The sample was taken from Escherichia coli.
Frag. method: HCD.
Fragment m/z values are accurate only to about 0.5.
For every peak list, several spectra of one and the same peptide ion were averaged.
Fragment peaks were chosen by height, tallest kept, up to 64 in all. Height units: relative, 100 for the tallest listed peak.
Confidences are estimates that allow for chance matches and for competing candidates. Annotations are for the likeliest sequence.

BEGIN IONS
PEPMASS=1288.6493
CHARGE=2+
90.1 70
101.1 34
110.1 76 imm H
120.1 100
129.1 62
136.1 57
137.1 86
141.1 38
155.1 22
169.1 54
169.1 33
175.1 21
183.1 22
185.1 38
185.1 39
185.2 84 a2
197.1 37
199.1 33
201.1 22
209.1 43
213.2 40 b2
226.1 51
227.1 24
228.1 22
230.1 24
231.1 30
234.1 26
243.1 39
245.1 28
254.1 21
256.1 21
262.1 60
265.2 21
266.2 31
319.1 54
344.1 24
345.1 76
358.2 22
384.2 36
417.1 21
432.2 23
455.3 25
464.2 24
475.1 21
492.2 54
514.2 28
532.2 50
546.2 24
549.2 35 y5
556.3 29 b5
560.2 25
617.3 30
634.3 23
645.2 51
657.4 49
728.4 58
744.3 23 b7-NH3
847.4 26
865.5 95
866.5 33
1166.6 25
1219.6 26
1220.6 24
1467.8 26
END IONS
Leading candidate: VINDNF(+0.98)GIIEGLMTTVHATTATQK(+0.98), uncertain, 60%